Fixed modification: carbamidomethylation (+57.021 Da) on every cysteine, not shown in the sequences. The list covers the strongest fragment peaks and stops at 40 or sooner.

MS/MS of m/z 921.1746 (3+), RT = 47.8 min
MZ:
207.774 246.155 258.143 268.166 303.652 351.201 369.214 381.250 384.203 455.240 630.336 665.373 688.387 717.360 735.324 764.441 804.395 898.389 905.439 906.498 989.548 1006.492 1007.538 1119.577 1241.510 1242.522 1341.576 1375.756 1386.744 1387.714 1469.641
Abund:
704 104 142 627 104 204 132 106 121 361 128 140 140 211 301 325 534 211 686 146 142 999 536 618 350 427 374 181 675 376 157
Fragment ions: 246.16 is y2 | 268.17 is int(PGL) | 369.21 is int(TPGL) | 381.25 is int(APLV) | 384.20 is b3 | 455.24 is b4 | 630.34 is y6 | 665.37 is b6 | 688.39 is b14^2+ | 717.36 is y7 | 764.44 is b7 | 804.40 is y8 | 905.44 is y9 | 989.55 is b10-18 | 1006.49 is y10 | 1119.58 is y11 | 1375.76 is b14 | 1386.74 is y14
Putative IDs:
#1 VFHAPLVAATPGLTPAVITTSSNAAQAR | high, 90%
Modifications: none
Formula: C123H201N35O37
Monoisotopic mass: 2760.4923 Da
Precursor error: +3.5 ppm
Cleavages seen: 12 of 27
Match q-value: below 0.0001
Neutral mass: 2760.502 Da
Apparently also in the isolation window: SLGLEVDDLYGETASDR/2 at m/z 920.43, with 258.14 is b3 | 735.32 is y7 | 898.39 is y8 | 1469.64 is y13

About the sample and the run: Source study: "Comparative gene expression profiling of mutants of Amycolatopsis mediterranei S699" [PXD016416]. This one is from Amycolatopsis mediterranei S699. Sample details: material: cells. Cleavage enzyme: trypsin. Mass spectrometer: Q Exactive.